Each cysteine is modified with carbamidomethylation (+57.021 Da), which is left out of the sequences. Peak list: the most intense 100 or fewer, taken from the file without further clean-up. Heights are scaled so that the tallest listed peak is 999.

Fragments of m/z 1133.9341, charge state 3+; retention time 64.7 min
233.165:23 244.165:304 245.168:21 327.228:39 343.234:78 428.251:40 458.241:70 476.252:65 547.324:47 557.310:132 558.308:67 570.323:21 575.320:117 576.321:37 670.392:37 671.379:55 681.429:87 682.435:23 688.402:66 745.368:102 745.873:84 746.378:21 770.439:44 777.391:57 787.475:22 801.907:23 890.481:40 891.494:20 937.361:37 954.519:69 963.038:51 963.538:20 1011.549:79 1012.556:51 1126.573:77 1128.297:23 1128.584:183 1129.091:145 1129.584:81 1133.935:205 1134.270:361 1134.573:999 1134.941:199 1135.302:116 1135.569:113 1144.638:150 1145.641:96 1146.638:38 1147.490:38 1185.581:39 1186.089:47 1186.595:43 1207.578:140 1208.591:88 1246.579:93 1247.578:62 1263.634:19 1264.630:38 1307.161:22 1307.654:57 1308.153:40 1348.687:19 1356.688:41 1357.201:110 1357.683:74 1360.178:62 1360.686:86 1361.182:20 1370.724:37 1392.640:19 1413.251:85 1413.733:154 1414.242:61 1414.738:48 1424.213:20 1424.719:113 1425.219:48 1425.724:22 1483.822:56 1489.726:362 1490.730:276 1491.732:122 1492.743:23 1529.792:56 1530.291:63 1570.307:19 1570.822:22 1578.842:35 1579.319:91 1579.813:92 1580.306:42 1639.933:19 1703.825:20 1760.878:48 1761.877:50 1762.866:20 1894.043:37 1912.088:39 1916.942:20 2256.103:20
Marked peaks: 244.165 is y(2) +PK; 343.234 is y(3) +V; 681.429 is y(7); 1011.549 is y(10) +SQD; 1126.573 is y(11) +D; 1263.634 is y(12) +H; 1489.726 is y(14) +PE; 745.368 is y(14)++; 801.907 is y(15)++ +L; 1760.878 is y(17) +GT; 1916.942 is y(19) +GV; 1128.584 is y(22)++ +PEL; 1307.161 is y(25)++ +NKD; 1356.688 is y(26)++ +V; 1413.251 is y(27)++ +I; 1570.307 is y(30)++ +NTV; 476.252 is b(4); 575.320 is b(5) +V; 688.402 is b(6) +I; 787.475 is b(7) +V; 1144.638 is b(10) +NKD; 1370.724 is b(12) +PE; 1483.822 is b(13) +L; 1360.178 is b(25)++; 1424.213 is b(27)++ +AG; 458.241 is b(4)-H2O; 557.310 is b(5)-H2O; 670.392 is b(6)-H2O; 671.379 is b(6)-NH3; 770.439 is b(7)-NH3; 890.481 is b(17)-H2O++; 1894.043 is b(18)-NH3; 233.165 is a(2); 547.324 is a(5); 1133.935 is p+++; 428.251 is int NTVI; 245.168 is y(2) isotope; 576.321 is b(5) isotope; 682.435 is y(7) isotope; 745.873 is y(14)++ isotope; 746.378 is y(14)++ 2nd isotope; 1012.556 is y(10) isotope; 1129.091 is y(22)++ isotope; 1129.584 is y(22)++ 2nd isotope; 1134.270 is p+++ isotope; 1145.641 is b(10) isotope; 1146.638 is b(10) 2nd isotope; 1307.654 is y(25)++ isotope; 1308.153 is y(25)++ 2nd isotope; 1357.201 is y(26)++ isotope; 1360.686 is b(25)++ isotope; 1361.182 is b(25)++ 2nd isotope; 1490.730 is y(14) isotope; 1491.732 is y(14) 2nd isotope; 1492.743 is y(14) 3rd isotope; 1570.822 is y(30)++ isotope; 1761.877 is y(17) isotope; 1762.866 is y(17) 2nd isotope
Likeliest peptide: LFNTVIVNKDPELGVGTLPEHDSQDAGPIVPK - 99%
Modifications: none
Bond coverage: 18 of 31
Protein match: Autism susceptibility gene 2 protein (AUTS2, Q8WXX7)

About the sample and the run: Biological source: Homo sapiens. Conditions of this sample: strain: U2OS; treatment: untreated; time: 0 h; extract: His10-SUMO-2 conjugate purification (denaturing). The peptides result from digestion with trypsin. The peptide ions were fragmented by HCD.